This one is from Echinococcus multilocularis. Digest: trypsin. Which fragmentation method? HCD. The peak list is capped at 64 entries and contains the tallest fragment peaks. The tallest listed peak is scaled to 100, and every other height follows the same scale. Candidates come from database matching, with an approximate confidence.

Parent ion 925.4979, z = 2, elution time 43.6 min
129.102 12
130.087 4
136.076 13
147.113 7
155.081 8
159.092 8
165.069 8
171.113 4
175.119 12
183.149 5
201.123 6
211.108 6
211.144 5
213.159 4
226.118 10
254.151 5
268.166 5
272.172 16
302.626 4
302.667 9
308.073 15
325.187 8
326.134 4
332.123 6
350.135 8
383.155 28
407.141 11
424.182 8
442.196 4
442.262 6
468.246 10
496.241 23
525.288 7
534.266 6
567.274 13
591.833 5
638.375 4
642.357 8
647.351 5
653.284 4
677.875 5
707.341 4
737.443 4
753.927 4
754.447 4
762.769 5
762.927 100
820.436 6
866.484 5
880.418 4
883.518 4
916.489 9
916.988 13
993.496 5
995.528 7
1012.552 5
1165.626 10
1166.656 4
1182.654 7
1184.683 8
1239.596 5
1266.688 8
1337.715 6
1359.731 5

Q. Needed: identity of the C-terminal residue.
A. Arginine (R).

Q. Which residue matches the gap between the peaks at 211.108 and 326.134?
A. The residue matching the gap of 115.026 is aspartate (D), residue mass 115.027.

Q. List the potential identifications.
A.
- (pyro)-QVDGLATGLEEVINRPR (confidence 90%)

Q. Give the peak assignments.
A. y14 2+ at 762.927, b4 at 383.155, b5 at 496.241, y2 at 272.172, p-H2O 2+ iso1 at 916.988, b6 at 567.274, y1 at 175.119, y10-NH3 at 1165.626, a5 at 468.246, p-H2O 2+ at 916.489, y11 2+ at 642.357, y11-NH3 at 1266.688, y4-NH3 at 525.288, y8-NH3 at 995.528, y10 at 1182.654, y12-NH3 at 1337.715, y15 2+ at 820.436, b2 at 211.108, y10 2+ at 591.833, y7-NH3 at 866.484, y12 2+ at 677.875, y8 at 1012.552, b3 at 326.134, internal-GL at 171.113, y7 at 883.518, y5-NH3 at 638.375, b8-H2O at 707.341, y14-H2O 2+ at 753.927, y6-NH3 at 737.443, internal-VI at 213.159

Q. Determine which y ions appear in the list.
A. y1, y2, y7, y8, y10, y11, y12, y14 and y15.

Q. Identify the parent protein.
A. arginine--tRNA ligase (EmuJ_000348100, A0A068XVN0), residues 22 to 38.